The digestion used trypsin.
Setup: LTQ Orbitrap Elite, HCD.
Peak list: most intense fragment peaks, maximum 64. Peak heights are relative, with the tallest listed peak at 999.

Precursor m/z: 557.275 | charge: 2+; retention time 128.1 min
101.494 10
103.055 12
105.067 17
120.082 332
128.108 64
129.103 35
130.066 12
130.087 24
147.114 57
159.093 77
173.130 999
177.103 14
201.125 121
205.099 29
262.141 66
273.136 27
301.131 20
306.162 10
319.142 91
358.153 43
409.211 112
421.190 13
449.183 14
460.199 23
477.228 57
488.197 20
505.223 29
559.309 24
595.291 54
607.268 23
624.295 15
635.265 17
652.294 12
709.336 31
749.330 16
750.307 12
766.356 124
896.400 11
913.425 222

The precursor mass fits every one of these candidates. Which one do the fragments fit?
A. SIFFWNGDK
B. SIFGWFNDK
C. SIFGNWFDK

C fits best.

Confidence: 99%
Assignments: 120.082 = imm(F), 129.103 = y1-H2O, 130.087 = y1-NH3, 147.114 = y1, 159.093 = imm(W), 173.130 = a2, 177.103 = FG-CO internal, 201.125 = b2, 205.099 = FG internal, 262.141 = y2, 273.136 = NW-CO internal, 301.131 = NW internal, 319.142 = FGN internal, 358.153 = GNW internal, 409.211 = y3, 449.183 = WFD internal, 505.223 = FGNW internal, 595.291 = y4, 709.336 = y5, 749.330 = y6-NH3, 766.356 = y6, 896.400 = y7-NH3, 913.425 = y7